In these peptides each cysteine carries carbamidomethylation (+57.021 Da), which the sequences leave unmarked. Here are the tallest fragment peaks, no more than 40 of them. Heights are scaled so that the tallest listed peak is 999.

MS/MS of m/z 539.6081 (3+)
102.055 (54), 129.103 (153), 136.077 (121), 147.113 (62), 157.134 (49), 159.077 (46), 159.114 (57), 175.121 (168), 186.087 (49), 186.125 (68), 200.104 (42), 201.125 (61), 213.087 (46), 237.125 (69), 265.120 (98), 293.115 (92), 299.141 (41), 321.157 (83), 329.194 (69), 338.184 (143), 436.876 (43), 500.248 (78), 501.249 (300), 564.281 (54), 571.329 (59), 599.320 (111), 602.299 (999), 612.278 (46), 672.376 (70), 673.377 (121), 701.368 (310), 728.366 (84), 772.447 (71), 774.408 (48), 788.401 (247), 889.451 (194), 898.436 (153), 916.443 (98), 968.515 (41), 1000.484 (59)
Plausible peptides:
1) GKGQEVETSVTYYR, probability 99%
Modified residues: none; Precursor error: +11.3 ppm; Explained intensity: 75%; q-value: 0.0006; Protein: Cytochrome b5 type B (CYB5B, O43169); Measured neutral mass: 1615.802 Da; Cleavage: one end was not made by the enzyme
Peak assignments:
175.121	y1
338.184	y2
501.249	y3
602.299	y4
701.368	y5
788.401	y6
889.451	y7
186.125	b2
500.248	b5
599.320	b6
728.366	b7
916.443	b9
321.157	y2-NH3
1000.484	y8-H2O
898.436	b9-H2O
186.087	internal GQ
201.125	internal VT
237.125	internal TY-CO
265.120	internal TY
102.055	E immonium
136.077	Y immonium

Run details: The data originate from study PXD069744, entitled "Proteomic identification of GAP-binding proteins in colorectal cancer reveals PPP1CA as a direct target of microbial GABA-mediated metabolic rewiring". The specimen is from Homo sapiens. The sample: strain: RKO; material: cell lysate; health: colorectal cancer; treatment: vehicle (DMSO). Cleaved with trypsin. The fragmentation method was HCD, and the measurements were made on Orbitrap Fusion Lumos.